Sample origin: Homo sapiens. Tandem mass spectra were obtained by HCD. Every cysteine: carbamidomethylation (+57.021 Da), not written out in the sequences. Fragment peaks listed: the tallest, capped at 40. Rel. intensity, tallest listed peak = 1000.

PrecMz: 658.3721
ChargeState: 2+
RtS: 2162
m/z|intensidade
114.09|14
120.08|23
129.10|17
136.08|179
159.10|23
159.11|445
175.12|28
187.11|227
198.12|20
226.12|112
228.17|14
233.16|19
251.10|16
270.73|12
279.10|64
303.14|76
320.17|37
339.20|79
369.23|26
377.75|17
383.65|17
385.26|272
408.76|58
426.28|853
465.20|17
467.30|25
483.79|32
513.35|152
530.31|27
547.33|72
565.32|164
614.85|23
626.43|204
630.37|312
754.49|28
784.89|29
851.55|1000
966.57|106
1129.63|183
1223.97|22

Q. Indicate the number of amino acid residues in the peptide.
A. Residue count: 11.

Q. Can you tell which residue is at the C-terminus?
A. Arginine, written R.

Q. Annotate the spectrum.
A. y1 +R at 175.12, y3 +PL at 385.26, y4 +K at 513.35, y5 +L at 626.43, y6 +Q at 754.49, y6++ at 377.75, y7 +P at 851.55, y7++ at 426.28, y8 +D at 966.57, y8++ at 483.79, y9 +Y at 1129.63, y9++ at 565.32, y10++ +V at 614.85, b2 +SV at 187.11, b4 +YD at 465.20, y6-NH3++ at 369.23, a2 at 159.11, int(PQ-CO) at 198.12, int(PQ) at 226.12, int(YD-CO) at 251.10, int(YD) at 279.10, int(PQL) at 339.20, int(PQLK) at 467.30, Imm-Y at 136.08

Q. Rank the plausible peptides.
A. SVYDPQLKPLR (confidence 99%)

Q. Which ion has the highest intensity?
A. m/z 851.55 = y7; the last 7 residues (PQLKPLR), charge 1+.

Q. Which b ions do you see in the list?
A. b2 and b4.

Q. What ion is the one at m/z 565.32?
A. The peak at m/z 565.32 comes from y9++, that is, the last 9 residues (YDPQLKPLR), charge 2+.